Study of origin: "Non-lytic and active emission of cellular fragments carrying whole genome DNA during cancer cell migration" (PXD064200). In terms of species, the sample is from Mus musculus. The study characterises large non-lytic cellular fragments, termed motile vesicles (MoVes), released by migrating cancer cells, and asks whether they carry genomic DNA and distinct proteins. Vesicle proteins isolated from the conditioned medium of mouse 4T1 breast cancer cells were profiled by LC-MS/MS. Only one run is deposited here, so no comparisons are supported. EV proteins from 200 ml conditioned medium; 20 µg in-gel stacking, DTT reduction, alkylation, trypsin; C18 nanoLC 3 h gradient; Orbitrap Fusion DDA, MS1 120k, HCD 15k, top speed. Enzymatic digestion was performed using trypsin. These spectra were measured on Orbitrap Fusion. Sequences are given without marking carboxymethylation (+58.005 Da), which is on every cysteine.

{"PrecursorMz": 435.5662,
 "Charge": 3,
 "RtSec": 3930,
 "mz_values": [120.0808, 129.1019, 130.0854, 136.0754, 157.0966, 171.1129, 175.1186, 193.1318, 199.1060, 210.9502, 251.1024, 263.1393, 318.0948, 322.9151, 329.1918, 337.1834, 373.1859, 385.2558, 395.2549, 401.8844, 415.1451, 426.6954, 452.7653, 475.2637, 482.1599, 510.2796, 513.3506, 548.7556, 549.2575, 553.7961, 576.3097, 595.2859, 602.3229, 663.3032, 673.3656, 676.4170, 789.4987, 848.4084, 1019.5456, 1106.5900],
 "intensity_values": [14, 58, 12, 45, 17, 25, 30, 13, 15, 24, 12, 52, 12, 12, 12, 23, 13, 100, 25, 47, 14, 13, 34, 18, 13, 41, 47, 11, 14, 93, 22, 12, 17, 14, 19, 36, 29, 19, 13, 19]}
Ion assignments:
| m/z | ion |
|---|---|
| 385.2558 | y3+ |
| 553.7961 | y9++ |
| 513.3506 | y4+ |
| 401.8844 | y10+++ |
| 136.0754 | imm Y |
| 510.2796 | y8++ |
| 676.4170 | y5+ |
| 452.7653 | y7++ |
| 175.1186 | y1+ |
| 789.4987 | y6+ |
| 395.2549 | y6++ |
| 171.1129 | a2+ |
| 1106.5900 | y9+ |
| 602.3229 | y10++ |
| 199.1060 | b2+ |
| 415.1451 | internal PSN(deam)D |
| 193.1318 | y3++ |
| 1019.5456 | y8+ |
| 318.0948 | internal SN(deam)D |
Proposed sequence: TPSN(deam)DLYKPLR
Assignment confidence: 0.99
Mods: deamidation on N4
Formula: C58H93N15O19
Monoisotopic mass: 1303.6772 Da
Error: -0.3 ppm
Explained intensity: 62%
Bond coverage: 9 of 10
Protein: Programmed cell death 6-interacting protein (Pdcd6ip, Q9WU78)
Organism: Mus musculus
Measured neutral mass: 1303.677 Da
Order not shown by the fragments: P9-L10